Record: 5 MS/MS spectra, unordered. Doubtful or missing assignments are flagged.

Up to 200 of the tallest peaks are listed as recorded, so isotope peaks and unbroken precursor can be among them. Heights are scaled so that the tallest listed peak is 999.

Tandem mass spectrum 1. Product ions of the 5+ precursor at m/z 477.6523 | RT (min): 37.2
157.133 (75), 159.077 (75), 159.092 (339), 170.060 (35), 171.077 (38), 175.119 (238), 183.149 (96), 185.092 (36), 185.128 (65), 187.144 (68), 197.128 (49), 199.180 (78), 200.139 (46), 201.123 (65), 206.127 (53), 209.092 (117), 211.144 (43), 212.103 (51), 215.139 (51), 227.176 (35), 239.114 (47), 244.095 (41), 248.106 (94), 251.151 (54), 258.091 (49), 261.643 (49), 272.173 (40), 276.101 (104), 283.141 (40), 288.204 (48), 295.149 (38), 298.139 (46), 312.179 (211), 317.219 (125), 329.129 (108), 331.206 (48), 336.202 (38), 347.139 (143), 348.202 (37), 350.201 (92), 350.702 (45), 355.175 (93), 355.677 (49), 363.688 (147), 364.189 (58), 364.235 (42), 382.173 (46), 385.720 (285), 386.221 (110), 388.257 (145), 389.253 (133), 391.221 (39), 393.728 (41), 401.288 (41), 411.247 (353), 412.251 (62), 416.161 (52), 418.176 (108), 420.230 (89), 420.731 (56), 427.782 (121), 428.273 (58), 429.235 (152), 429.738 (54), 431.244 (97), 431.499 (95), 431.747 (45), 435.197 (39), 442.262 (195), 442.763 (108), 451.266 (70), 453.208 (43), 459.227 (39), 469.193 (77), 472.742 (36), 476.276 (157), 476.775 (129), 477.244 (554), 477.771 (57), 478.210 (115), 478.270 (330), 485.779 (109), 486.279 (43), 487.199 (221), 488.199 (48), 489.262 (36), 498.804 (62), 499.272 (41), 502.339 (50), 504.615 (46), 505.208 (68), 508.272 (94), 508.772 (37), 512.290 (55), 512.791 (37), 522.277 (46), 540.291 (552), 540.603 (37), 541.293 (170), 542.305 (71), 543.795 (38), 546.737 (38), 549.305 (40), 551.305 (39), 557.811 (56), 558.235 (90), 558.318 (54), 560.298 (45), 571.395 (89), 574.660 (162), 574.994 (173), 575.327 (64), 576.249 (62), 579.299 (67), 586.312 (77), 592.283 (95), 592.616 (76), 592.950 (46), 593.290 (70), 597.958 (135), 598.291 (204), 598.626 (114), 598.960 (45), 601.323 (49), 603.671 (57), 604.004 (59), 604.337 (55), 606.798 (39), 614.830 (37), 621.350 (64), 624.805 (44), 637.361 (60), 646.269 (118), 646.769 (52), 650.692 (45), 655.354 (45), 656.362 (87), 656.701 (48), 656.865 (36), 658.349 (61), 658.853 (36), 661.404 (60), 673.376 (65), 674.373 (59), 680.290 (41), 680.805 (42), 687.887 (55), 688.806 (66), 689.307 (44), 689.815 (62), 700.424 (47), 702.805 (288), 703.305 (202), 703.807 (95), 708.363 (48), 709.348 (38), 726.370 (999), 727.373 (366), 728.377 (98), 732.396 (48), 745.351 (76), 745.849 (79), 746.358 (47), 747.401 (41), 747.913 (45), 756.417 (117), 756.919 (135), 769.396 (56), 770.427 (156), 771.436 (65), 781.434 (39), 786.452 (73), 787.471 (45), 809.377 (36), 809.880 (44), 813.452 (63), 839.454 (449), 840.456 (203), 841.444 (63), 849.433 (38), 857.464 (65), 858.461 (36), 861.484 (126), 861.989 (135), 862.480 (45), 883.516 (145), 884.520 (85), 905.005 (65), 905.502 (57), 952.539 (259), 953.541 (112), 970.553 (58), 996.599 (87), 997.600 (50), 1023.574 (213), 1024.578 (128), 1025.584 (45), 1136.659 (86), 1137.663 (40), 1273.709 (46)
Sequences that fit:
* C[Propionamide]TAASASPLHTHLALLWEVHR - 75%
* another sequence or form - 25%
Peaks accounted for: 157.13 -> int LA-CO, 159.08 -> int AS, 159.09 -> W immonium, 175.12 -> y1, 183.15 -> int PL-CO, 185.09 -> int SP, 185.13 -> int LA, 199.18 -> int LL-CO, 206.13 -> y3++, 211.14 -> int PL, 227.18 -> int LL, 239.11 -> int HT, 248.11 -> a2, 251.15 -> int LH, 258.09 -> b2-H2O, 261.64 -> y4-H2O++, 276.10 -> b2, 295.15 -> y2-NH3, 312.18 -> y2, 329.13 -> b3-H2O, 347.14 -> b3, 348.20 -> int PLH, 355.18 -> y5-NH3++, 355.68 -> y5-NH3++ isotope, 363.69 -> y5++, 364.19 -> y5++ isotope, 411.25 -> y3, 412.25 -> y3 isotope, 418.18 -> b4, 420.23 -> y6++, 420.73 -> y6++ isotope, 487.20 -> b5-H2O, 488.20 -> b5-H2O isotope, 504.62 -> y12+++, 505.21 -> b5, 512.29 -> y8++, 512.79 -> y8++ isotope, 522.28 -> y4-H2O, 540.29 -> y4, 541.29 -> y4 isotope, 542.31 -> y13+++, 558.24 -> b6-H2O, 574.66 -> y14+++, 574.99 -> y14+++ isotope, 575.33 -> y14+++ 2nd isotope, 576.25 -> b6, 586.31 -> int PLHTH, 603.67 -> y15+++, 604.00 -> y15+++ isotope, 604.34 -> y15+++ 2nd isotope, 637.36 -> y10++, 656.36 -> y17+++, 656.70 -> y17+++ isotope, 687.89 -> y11++, 708.36 -> y5-H2O, 709.35 -> y5-NH3, 726.37 -> y5, 727.37 -> y5 isotope, 728.38 -> y5 2nd isotope, 756.42 -> y12++, 756.92 -> y12++ isotope, 839.45 -> y6, 840.46 -> y6 isotope, 861.48 -> y14++, 861.99 -> y14++ isotope, 905.01 -> y15++, 905.50 -> y15++ isotope, 952.54 -> y7, 953.54 -> y7 isotope, 1023.57 -> y8, 1024.58 -> y8 isotope, 1025.58 -> y8 2nd isotope, 1136.66 -> y9, 1137.66 -> y9 isotope, 1273.71 -> y10

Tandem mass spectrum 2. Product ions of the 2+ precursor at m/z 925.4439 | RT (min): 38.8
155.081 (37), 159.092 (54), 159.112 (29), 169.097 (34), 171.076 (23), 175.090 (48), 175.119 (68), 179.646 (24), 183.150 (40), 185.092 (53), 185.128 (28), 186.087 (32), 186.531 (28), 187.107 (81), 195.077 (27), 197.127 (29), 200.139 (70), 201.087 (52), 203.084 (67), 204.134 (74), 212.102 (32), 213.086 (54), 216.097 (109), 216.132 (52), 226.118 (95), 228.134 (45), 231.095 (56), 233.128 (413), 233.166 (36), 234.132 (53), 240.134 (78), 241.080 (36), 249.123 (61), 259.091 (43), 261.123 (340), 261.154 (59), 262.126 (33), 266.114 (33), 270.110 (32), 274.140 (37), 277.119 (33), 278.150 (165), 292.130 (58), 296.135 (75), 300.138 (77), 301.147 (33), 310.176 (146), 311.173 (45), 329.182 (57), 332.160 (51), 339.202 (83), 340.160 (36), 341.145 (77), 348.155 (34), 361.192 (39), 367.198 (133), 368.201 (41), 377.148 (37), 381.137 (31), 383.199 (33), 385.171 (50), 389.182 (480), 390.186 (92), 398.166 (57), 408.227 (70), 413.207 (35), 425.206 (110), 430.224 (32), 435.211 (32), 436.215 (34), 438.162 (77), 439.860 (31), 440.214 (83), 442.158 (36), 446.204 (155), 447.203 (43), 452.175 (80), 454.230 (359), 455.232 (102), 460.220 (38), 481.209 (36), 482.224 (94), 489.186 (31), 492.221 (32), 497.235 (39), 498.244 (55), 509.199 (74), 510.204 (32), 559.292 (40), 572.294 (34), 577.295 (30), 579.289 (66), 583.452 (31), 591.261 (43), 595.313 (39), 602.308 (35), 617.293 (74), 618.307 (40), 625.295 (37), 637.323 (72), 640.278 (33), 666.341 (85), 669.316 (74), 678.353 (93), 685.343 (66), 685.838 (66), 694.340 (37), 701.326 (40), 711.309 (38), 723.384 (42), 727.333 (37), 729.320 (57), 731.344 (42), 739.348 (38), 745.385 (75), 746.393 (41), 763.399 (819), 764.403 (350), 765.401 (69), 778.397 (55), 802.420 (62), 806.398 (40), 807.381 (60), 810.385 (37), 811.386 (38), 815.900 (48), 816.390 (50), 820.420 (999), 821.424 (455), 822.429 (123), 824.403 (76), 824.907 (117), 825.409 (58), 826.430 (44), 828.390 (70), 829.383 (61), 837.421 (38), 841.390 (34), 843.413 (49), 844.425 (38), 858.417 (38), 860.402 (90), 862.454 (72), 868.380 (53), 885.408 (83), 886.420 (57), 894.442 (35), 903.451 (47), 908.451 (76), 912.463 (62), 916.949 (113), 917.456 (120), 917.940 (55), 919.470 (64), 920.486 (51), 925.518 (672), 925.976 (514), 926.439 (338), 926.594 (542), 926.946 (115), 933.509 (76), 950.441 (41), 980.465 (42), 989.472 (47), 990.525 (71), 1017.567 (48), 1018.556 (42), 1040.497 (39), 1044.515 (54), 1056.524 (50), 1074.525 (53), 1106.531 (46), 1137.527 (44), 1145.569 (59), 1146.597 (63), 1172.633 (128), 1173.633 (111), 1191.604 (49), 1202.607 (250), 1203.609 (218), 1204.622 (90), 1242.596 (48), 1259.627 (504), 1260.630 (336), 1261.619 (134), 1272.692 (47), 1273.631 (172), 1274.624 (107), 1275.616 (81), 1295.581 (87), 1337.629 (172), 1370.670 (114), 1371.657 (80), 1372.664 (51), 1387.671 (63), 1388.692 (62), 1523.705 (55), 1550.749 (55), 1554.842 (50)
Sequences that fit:
* MAPYQGPD[Carbamidomethyl]AVPGALDYK - 45%
* MAPYQGPDAVPGALDYK[Carbamidomethyl] - 10%
* MAPYQGPDAVPGALD[Carbamidomethyl]YK - 10%
* another sequence or form - 35%
Peaks accounted for (best match): 175.09 -> a2, 203.08 -> b2, 226.12 -> int PGA, 300.14 -> b3, 310.18 -> y2, 332.16 -> int APY, 339.20 -> int PGAL, 341.15 -> int PD[Carbamidomethyl]A, 389.18 -> int PYQ, 390.19 -> int PYQ isotope, 398.17 -> int GPD[Carbamidomethyl]A, 425.21 -> y3, 440.21 -> int PD[Carbamidomethyl]AV, 446.20 -> int PYQG, 447.20 -> int PYQG isotope, 454.23 -> int PGALD, 455.23 -> int PGALD isotope, 460.22 -> int APYQ, 591.26 -> b5, 617.29 -> int PGALDY, 666.34 -> y6, 685.34 -> y13-H2O++, 694.34 -> y13++, 727.33 -> b7-H2O, 745.39 -> y7-H2O, 746.39 -> y7-H2O isotope, 763.40 -> y7, 764.40 -> y7 isotope, 765.40 -> y7 2nd isotope, 815.90 -> y15-NH3++, 824.40 -> y15++, 824.91 -> y15++ isotope, 825.41 -> y15++ 2nd isotope, 933.51 -> y9, 1202.61 -> y11, 1203.61 -> y11 isotope, 1204.62 -> y11 2nd isotope, 1242.60 -> y12-NH3, 1259.63 -> y12, 1260.63 -> y12 isotope, 1295.58 -> b13-NH3, 1370.67 -> y13-NH3, 1387.67 -> y13, 1550.75 -> y14

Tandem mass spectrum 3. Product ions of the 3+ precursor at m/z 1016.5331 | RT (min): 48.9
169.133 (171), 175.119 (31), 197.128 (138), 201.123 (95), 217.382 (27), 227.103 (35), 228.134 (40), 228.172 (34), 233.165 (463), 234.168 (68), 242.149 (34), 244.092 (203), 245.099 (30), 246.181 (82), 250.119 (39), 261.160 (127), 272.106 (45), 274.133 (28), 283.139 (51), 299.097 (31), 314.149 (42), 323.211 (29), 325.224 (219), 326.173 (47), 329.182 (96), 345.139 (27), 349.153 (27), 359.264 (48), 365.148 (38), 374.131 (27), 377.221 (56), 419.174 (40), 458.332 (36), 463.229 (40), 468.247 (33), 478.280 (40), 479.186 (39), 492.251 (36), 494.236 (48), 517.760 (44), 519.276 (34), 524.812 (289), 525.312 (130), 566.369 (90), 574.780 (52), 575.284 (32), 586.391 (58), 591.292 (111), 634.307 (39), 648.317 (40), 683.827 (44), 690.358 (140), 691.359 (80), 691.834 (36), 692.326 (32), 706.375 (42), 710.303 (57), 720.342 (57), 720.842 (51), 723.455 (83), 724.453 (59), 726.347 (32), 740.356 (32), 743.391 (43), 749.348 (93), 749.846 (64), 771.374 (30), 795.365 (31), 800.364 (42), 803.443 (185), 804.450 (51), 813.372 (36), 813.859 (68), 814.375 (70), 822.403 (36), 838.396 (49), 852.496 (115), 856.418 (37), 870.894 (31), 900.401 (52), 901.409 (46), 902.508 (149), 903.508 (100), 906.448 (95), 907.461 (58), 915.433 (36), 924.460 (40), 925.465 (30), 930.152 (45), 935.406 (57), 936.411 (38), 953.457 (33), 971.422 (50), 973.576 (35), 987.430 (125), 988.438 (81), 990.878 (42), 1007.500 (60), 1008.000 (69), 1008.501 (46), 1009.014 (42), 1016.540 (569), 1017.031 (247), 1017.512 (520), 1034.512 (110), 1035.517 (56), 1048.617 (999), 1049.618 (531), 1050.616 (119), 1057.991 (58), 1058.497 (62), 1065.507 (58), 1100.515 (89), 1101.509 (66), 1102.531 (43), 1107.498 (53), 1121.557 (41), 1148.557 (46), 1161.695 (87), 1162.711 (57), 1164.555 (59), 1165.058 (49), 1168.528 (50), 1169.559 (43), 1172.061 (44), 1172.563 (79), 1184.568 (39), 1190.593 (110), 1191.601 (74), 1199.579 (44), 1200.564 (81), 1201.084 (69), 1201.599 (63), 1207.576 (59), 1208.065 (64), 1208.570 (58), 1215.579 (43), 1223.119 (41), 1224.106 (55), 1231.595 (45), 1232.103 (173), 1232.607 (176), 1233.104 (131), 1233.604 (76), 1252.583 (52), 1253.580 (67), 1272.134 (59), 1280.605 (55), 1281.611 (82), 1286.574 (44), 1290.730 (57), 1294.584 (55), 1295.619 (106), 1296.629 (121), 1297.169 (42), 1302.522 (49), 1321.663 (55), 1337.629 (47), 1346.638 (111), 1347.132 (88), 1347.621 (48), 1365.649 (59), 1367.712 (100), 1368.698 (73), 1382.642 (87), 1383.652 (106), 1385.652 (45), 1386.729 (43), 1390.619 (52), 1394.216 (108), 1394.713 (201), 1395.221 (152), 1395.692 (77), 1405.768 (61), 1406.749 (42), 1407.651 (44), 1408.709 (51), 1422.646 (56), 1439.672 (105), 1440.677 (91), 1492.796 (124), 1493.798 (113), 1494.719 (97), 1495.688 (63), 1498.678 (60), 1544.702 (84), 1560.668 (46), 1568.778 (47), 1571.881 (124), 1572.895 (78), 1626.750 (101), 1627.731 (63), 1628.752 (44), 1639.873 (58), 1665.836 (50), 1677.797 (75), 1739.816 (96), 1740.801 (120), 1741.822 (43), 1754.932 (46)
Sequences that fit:
* FIPVKPC[Propionamide]FYQNFSDEIPVEHQVLVK - 70%
* another sequence or form - 30%
Peaks accounted for: 228.17 -> y2-H2O, 233.17 -> a2, 234.17 -> a2 isotope, 246.18 -> y2, 261.16 -> b2, 325.22 -> int PVK, 326.17 -> int PVE, 349.15 -> int NFS, 359.26 -> y3, 419.17 -> int PC[Propionamide]F, 458.33 -> y4, 463.23 -> int PVEH, 478.28 -> int HQVL, 494.24 -> int VEHQ, 524.81 -> y9++, 525.31 -> y9++ isotope, 586.39 -> y5, 591.29 -> int PVEHQ, 690.36 -> int PVEHQV, 691.36 -> int PVEHQV isotope, 723.46 -> y6, 724.45 -> y6 isotope, 743.39 -> int PVKPC[Propionamide]F, 852.50 -> y7, 870.89 -> b14-NH3++, 1048.62 -> y9, 1049.62 -> y9 isotope, 1050.62 -> y9 2nd isotope, 1161.70 -> y10, 1231.60 -> b20++, 1232.10 -> y20++, 1232.61 -> y20++ isotope, 1233.10 -> y20++ 2nd isotope, 1233.60 -> y20++ 3rd isotope, 1290.73 -> y11, 1295.62 -> b21++, 1394.22 -> y23++, 1394.71 -> y23++ isotope, 1395.22 -> y23++ 2nd isotope, 1405.77 -> y12, 1408.71 -> b11, 1492.80 -> y13, 1493.80 -> y13 isotope, 1639.87 -> y14, 1739.82 -> b14-H2O, 1740.80 -> b14-NH3

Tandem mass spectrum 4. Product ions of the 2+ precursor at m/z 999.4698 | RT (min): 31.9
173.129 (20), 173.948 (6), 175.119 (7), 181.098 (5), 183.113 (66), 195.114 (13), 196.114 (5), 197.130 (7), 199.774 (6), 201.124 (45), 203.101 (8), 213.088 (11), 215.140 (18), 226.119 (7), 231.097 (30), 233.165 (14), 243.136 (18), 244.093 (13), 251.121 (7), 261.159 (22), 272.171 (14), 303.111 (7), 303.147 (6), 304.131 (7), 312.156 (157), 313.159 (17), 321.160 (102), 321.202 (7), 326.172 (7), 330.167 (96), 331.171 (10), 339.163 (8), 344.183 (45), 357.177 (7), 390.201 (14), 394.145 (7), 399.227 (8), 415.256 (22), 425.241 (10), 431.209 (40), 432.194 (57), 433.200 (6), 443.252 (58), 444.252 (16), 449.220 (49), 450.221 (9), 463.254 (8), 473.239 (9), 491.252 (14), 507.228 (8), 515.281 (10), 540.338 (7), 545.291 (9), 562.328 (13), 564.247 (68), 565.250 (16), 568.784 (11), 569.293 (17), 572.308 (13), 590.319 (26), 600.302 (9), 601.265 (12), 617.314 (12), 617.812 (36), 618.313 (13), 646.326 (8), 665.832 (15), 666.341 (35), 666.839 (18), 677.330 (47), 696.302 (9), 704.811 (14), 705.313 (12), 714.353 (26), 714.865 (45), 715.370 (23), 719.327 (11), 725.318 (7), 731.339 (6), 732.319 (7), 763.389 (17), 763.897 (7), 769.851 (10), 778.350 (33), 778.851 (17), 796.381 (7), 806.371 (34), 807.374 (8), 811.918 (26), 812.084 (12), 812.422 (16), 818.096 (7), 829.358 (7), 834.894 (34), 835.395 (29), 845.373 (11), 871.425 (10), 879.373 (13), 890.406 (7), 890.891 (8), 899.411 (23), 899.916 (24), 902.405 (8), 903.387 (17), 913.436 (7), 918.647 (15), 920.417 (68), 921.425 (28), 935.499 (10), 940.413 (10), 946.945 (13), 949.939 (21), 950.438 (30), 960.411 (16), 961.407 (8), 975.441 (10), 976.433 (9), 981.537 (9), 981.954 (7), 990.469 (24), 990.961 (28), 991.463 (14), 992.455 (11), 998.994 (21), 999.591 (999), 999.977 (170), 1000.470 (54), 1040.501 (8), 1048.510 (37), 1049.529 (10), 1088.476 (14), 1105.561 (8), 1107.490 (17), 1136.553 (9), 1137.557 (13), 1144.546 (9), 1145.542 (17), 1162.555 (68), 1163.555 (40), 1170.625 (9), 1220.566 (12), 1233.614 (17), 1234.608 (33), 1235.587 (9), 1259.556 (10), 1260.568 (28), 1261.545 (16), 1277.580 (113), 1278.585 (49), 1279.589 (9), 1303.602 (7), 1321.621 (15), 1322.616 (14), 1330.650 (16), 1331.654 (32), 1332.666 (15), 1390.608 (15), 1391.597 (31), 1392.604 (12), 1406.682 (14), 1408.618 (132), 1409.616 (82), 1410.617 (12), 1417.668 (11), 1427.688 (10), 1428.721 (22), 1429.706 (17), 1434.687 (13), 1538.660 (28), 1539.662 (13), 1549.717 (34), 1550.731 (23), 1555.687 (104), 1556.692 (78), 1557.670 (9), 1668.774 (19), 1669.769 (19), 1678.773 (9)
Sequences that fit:
* VTELFMDNKNELDQC[Propionamide]K - 75%
* another sequence or form - 25%
Peaks accounted for: 173.13 -> a2, 183.11 -> b2-H2O, 201.12 -> b2, 203.10 -> int TE-CO, 213.09 -> int TE-H2O, 215.14 -> int EL-CO, 231.10 -> int TE, 233.17 -> int LF-CO, 243.14 -> int EL, 244.09 -> int NE, 261.16 -> int LF, 303.11 -> int QC[Propionamide], 303.15 -> y2-H2O, 304.13 -> y2-NH3, 312.16 -> b3-H2O, 313.16 -> b3-H2O isotope, 321.16 -> y2, 326.17 -> int TEL-H2O, 330.17 -> b3, 331.17 -> b3 isotope, 344.18 -> int TEL, 357.18 -> int NEL, 390.20 -> int ELF, 394.15 -> int FMD, 415.26 -> a4, 425.24 -> b4-H2O, 431.21 -> y3-H2O, 432.19 -> y3-NH3, 433.20 -> y3-NH3 isotope, 443.25 -> b4, 444.25 -> b4 isotope, 449.22 -> y3, 450.22 -> y3 isotope, 491.25 -> int TELF, 507.23 -> int LFMD, 562.33 -> a5, 564.25 -> y4, 565.25 -> y4 isotope, 572.31 -> b5-H2O, 590.32 -> b5, 677.33 -> y5, 696.30 -> y11-NH3++, 704.81 -> y11++, 705.31 -> y11++ isotope, 778.35 -> y12++, 778.85 -> y12++ isotope, 806.37 -> y6, 807.37 -> y6 isotope, 834.89 -> y13++, 835.40 -> y13++ isotope, 890.41 -> y14-H2O++, 890.89 -> y14-NH3++, 899.41 -> y14++, 899.92 -> y14++ isotope, 902.41 -> y7-H2O, 903.39 -> y7-NH3, 920.42 -> y7, 921.43 -> y7 isotope, 949.94 -> y15++, 950.44 -> b8, 990.47 -> prec-H2O++, 1048.51 -> y8, 1144.55 -> y9-H2O, 1162.56 -> y9, 1163.56 -> y9 isotope, 1260.57 -> y10-NH3, 1277.58 -> y10, 1278.59 -> y10 isotope, 1279.59 -> y10 2nd isotope, 1303.60 -> b11-H2O, 1321.62 -> b11, 1322.62 -> b11 isotope, 1390.61 -> y11-H2O, 1391.60 -> y11-NH3, 1392.60 -> y11-NH3 isotope, 1408.62 -> y11, 1409.62 -> y11 isotope, 1410.62 -> y11 2nd isotope, 1417.67 -> b12-NH3, 1434.69 -> b12, 1538.66 -> y12-NH3, 1539.66 -> y12-NH3 isotope, 1549.72 -> b13, 1550.73 -> b13 isotope, 1555.69 -> y12, 1556.69 -> y12 isotope, 1668.77 -> y13, 1669.77 -> y13 isotope

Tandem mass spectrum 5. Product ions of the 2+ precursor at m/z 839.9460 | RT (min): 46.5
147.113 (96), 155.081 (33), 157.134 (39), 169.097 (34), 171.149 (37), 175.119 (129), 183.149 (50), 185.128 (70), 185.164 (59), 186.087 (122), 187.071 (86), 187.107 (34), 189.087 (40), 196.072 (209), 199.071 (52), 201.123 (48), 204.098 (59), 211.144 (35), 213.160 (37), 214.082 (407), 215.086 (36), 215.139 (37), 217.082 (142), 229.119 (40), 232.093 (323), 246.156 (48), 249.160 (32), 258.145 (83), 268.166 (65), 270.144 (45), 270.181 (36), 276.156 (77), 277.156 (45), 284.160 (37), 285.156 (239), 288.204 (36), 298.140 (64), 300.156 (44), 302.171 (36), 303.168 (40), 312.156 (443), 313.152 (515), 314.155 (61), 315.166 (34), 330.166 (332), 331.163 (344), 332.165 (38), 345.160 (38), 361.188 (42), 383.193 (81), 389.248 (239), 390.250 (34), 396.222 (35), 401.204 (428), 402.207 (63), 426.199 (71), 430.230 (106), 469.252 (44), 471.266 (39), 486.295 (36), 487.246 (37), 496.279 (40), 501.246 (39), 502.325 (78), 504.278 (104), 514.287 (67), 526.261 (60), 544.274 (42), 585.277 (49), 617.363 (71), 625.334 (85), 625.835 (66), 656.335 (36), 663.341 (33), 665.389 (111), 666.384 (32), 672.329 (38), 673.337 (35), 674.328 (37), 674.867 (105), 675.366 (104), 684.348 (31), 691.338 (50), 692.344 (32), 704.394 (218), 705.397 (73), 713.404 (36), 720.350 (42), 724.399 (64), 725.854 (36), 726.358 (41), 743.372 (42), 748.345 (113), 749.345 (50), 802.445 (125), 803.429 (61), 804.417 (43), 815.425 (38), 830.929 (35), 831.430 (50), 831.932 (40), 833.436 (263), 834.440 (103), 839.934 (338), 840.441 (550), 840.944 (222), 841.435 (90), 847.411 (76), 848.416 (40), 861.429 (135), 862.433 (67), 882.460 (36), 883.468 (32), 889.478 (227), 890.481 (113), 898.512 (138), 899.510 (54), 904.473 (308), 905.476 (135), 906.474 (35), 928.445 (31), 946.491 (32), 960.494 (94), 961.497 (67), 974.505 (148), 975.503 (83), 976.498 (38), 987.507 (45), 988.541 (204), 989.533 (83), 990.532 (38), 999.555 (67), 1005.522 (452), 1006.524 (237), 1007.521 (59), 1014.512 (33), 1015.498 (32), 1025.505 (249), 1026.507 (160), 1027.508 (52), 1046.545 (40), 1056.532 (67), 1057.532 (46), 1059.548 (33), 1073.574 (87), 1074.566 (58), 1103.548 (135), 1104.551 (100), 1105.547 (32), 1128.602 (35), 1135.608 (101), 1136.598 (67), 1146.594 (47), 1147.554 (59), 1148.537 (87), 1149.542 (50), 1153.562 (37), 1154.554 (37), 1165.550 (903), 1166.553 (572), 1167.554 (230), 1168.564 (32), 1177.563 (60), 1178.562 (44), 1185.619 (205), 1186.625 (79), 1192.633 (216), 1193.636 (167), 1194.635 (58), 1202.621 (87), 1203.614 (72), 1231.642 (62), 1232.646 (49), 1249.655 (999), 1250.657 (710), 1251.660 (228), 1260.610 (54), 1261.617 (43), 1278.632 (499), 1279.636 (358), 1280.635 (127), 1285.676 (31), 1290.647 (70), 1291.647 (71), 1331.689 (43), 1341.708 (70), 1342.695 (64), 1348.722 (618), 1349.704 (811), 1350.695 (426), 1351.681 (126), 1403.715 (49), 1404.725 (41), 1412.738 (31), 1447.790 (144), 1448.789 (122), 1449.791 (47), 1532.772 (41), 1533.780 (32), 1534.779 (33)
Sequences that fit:
* [Carbamidomethyl]-SSVVGGFVSHYLLEK - 65%
* another sequence or form - 35%
Peaks accounted for: 147.11 -> y1, 204.10 -> a2, 214.08 -> b2-H2O, 215.09 -> b2-H2O isotope, 232.09 -> b2, 258.15 -> y2-H2O, 276.16 -> y2, 303.17 -> a3, 313.15 -> b3-H2O, 314.16 -> b3-H2O isotope, 331.16 -> b3, 332.17 -> b3 isotope, 361.19 -> int VGGF, 430.23 -> b4, 487.25 -> b5, 501.25 -> int SHYL, 502.33 -> y4, 526.26 -> b6-H2O, 544.27 -> b6, 625.33 -> y11++, 625.84 -> y11++ isotope, 663.34 -> a7, 665.39 -> y5, 674.87 -> y12++, 675.37 -> y12++ isotope, 691.34 -> b7, 692.34 -> b7 isotope, 724.40 -> y13++, 802.45 -> y6, 830.93 -> prec-H2O++, 831.43 -> prec-NH3++, 831.93 -> prec-NH3++ isotope, 889.48 -> y7, 890.48 -> y7 isotope, 988.54 -> y8, 1135.61 -> y9, 1177.56 -> b11, 1178.56 -> b11 isotope, 1192.63 -> y10, 1193.64 -> y10 isotope, 1194.64 -> y10 2nd isotope, 1231.64 -> y11-H2O, 1232.65 -> y11-H2O isotope, 1249.66 -> y11, 1250.66 -> y11 isotope, 1251.66 -> y11 2nd isotope, 1290.65 -> b12, 1291.65 -> b12 isotope, 1331.69 -> y12-NH3, 1348.72 -> y12, 1403.72 -> b13, 1404.73 -> b13 isotope, 1447.79 -> y13, 1448.79 -> y13 isotope, 1449.79 -> y13 2nd isotope, 1532.77 -> b14, 1533.78 -> b14 isotope, 1534.78 -> b14 2nd isotope

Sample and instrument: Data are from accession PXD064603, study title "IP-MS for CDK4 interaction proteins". The sample material stems from Homo sapiens. Recorded for this sample: strain: HEK-293T; material: cells; genotype: Flag empty vector; treatment: anti-Flag immunoprecipitation; time: 48 h after transfection; extract: Flag M2-agarose pull-down, SDS-PAGE. Enzymatic digestion was performed using trypsin. The instrument in this experiment was Orbitrap Fusion Lumos; ions were fragmented by HCD.